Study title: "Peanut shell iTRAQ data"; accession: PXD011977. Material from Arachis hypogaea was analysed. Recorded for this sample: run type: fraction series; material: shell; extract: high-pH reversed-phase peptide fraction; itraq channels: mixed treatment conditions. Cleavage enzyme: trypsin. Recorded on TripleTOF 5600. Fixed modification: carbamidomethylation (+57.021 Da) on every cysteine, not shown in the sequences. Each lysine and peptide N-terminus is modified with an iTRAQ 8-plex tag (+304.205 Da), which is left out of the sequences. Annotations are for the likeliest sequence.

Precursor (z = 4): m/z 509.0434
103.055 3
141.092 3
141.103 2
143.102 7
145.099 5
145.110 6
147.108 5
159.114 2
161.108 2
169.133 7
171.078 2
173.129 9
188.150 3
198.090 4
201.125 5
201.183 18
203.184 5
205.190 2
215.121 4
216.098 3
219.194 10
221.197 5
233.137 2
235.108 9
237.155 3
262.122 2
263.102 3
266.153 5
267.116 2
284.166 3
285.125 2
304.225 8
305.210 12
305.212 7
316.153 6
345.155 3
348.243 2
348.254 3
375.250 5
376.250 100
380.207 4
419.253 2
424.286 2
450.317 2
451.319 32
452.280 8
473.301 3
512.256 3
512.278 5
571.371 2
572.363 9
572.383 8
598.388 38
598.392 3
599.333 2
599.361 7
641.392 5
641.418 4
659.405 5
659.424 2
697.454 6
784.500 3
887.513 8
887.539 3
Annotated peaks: 376.250 is b1, 598.388 is y2, 451.319 is y1, 235.108 is internal DF-CO, 173.129 is internal SL-CO, 887.513 is b6, 305.212 is tag ion, 316.153 is internal SLD, 697.454 is y3, 201.125 is internal SL, 641.392 is b4-H2O, 659.405 is b4, 216.098 is internal NT, 263.102 is internal DF, 348.254 is a1, 473.301 is b2
Ranked matches:
* APVSLDFNTSVFK | 0.99
Elemental formula: C80[13C]14H149N21[15N]2O26 | Protein's organism: Arachis hypogaea | Precursor neutral mass: 2032.144 Da | Order taken from the database: V3-S4, L5-D6, F7-S10